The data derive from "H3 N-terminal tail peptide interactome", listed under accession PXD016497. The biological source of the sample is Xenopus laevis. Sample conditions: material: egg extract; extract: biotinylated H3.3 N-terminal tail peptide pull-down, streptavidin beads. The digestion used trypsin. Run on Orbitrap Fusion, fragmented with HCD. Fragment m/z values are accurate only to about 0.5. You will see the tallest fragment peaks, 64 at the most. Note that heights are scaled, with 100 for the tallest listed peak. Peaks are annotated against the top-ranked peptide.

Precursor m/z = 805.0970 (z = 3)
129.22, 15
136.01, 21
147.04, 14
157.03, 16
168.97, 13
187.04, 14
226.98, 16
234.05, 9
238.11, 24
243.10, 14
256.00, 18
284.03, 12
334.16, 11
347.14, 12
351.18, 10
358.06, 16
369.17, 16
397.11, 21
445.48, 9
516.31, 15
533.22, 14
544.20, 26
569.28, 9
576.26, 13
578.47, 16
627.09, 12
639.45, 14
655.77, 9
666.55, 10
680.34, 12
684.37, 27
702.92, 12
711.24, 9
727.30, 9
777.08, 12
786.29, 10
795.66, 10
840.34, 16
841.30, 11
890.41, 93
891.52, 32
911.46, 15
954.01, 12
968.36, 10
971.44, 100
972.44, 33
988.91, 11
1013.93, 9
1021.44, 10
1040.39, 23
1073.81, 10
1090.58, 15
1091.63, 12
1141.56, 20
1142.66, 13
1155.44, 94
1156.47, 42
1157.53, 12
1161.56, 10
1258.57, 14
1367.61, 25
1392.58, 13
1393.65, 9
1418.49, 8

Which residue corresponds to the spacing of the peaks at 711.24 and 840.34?
Measured gap 129.10 versus residue mass 129.04: a match to glutamate (E).

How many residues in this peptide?
Length: 21 residues.

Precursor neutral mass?
A neutral mass of 2412.269 Da follows from (m/z − 1.00728) × 3.

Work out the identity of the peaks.
y1 +K (147.04), y2 +S (234.05), y3 +I (347.14), y4 +W (533.22), y5 +F (680.34), y6++ +I (397.11), y7 +P (890.41), y9 +SI (1090.58), y10 +A (1161.56), y11 +P (1258.57), b6 (711.24), b7 +E (840.34), b8 +A (911.46), b9 +E (1040.39), b10 +D (1155.44), b10++ (578.47), y17-H2O++ (971.44), b10-H2O++ (569.28), b13-H2O (1392.58), a2 (157.03), y7 isotope (891.52), y9 isotope (1091.63), b10 isotope (1156.47), b13-H2O isotope (1393.65)

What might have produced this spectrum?
ALIRQEEAEDPASIPIFWISK (very strong)

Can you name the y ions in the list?
y1, y2, y3, y4, y5, y6, y7, y9, y10 and y11.

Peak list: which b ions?
b6, b7, b8, b9 and b10.